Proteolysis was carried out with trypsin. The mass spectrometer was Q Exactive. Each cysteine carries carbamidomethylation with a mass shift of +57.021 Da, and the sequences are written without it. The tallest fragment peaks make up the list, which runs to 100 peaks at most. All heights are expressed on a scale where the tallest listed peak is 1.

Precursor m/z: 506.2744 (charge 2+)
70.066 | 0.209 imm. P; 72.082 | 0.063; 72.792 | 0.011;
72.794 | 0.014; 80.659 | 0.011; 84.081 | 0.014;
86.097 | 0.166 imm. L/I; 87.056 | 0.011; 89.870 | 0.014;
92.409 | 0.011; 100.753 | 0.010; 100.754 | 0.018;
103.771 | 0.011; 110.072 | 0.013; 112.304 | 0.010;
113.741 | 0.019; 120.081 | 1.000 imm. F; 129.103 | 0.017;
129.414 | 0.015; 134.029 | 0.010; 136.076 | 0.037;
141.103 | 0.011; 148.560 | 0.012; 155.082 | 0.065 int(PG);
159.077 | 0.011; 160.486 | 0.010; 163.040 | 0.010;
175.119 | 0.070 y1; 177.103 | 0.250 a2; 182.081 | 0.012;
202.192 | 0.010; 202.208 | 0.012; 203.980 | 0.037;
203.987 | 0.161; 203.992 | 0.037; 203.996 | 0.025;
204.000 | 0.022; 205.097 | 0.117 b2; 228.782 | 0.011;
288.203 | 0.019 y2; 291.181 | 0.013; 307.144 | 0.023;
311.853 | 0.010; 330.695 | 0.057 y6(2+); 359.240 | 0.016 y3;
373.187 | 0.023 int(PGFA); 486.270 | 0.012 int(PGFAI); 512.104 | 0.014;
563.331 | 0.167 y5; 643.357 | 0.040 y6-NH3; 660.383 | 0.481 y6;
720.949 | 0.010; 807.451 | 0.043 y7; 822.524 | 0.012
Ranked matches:
1) GFFPGFAIR	almost certain
Modifications: none
Elemental formula: C51H70N12O10
Theoretical neutral mass: 1010.5338 Da
Error: +0.5 ppm
Share of listed intensity explained: 78%
Backbone bonds with an ion: 6 of 8
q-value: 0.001